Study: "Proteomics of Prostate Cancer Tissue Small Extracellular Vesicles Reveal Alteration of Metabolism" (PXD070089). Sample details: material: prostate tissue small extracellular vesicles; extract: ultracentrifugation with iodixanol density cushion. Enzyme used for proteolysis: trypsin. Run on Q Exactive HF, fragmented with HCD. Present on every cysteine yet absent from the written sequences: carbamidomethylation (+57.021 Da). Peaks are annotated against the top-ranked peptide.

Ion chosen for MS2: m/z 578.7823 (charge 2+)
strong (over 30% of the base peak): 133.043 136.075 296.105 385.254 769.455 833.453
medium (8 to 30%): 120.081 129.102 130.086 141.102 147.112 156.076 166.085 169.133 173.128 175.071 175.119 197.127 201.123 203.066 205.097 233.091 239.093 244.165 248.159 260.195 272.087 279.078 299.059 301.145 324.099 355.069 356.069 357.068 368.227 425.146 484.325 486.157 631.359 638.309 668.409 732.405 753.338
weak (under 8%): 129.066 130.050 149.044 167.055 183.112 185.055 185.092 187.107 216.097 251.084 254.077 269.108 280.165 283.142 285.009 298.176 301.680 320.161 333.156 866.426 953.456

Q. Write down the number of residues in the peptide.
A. 9 residues in total.

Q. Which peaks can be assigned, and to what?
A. 175.119: y1; 385.254: y3; 484.325: y4; 631.359: y5; 732.405: y6; 833.453: y7; 324.099: b2; 425.146: b3; 368.227: y3-17; 668.409: y6-64; 769.455: y7-64; 133.043: a1; 296.105: a2; 136.075: imm Y

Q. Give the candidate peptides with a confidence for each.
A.
- CYTTM[+15.9949]VPLR [very likely, 90%]